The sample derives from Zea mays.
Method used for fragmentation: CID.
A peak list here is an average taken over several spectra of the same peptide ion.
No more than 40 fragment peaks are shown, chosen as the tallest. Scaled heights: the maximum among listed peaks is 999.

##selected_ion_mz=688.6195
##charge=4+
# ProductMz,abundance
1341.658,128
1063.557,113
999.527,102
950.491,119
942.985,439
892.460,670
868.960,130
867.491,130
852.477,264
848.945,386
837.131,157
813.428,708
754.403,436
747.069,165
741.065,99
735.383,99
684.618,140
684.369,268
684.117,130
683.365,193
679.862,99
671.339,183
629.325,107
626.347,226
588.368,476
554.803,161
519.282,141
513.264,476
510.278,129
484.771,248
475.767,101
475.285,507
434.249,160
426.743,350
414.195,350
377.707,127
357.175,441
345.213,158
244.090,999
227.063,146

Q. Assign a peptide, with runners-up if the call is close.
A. DQLGVLGALTSAGVKPDGGYYTLSQIK [very strong]

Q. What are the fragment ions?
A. b2-NH3 227.063, b2 244.090, y6^2+ 345.213, b3 357.175, b4 414.195, y7^2+ 426.743, y4 475.285, b5 513.264, y5 588.368, b6 626.347, y12^2+ 671.339, b7 683.365, p-H2O^4+ 684.117, p-H2O^4+ M+1 684.369, p-H2O^4+ M+2 684.618, y13^2+ 735.383, y22^3+ 747.069, b8 754.403, y15^2+ 813.428, y16^2+ 848.945, y7 852.477, b9 867.491, b19^2+ 868.960, y17^2+ 892.460, y18^2+ 942.985, b20^2+ 950.491, y19^2+ 999.527, y21^2+ 1063.557, y12 1341.658

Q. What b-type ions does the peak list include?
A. b2, b3, b4, b5, b6, b7, b8, b9, b19 and b20.